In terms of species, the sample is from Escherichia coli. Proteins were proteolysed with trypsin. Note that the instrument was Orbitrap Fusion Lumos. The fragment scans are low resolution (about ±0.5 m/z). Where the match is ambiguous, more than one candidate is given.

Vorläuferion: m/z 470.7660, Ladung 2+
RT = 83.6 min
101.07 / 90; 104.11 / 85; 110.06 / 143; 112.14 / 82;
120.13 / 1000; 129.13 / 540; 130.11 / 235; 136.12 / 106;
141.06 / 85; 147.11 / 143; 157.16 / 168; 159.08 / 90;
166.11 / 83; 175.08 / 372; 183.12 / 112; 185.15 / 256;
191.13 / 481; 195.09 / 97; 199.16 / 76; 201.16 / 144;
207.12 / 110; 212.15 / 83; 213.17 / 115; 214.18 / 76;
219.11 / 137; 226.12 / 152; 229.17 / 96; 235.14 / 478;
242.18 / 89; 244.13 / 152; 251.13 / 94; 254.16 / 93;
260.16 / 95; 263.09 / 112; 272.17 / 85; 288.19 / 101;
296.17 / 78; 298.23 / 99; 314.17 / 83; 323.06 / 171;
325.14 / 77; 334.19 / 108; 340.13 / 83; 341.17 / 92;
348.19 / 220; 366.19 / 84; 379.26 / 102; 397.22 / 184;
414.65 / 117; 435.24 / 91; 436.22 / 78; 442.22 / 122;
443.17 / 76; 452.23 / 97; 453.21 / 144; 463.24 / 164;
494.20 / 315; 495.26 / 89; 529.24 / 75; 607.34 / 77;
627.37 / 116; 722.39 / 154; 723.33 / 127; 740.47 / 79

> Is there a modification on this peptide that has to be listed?
The answer is no.

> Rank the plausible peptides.
AFDLPHIK
ID confidence: 99%
Alternatives: none close

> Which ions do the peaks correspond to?
120.13: imm F; 129.13: y(1)-H2O; 191.13: a(2); 494.20: y(4); 397.22: y(3); 722.39: y(6); 201.16: b(2)-H2O; 110.06: imm H; 147.11: y(1); 219.11: b(2); 334.19: b(3); 379.26: y(3)-H2O; 260.16: y(2); 435.24: y(7)^2; 495.26: y(4)+i; 242.18: y(2)-H2O; 607.34: y(5)

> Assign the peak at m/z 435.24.
The ion at m/z 435.24 is y(7)^2, corresponding to the last 7 residues (FDLPHIK), charge 2+.

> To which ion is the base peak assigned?
Identity of m/z 120.13: imm F - the immonium ion of phenylalanine.

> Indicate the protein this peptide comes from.
Nicotinate phosphoribosyltransferase (pncB, Q8XDE8), residues 390 to 397.

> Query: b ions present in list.
b2 and b3.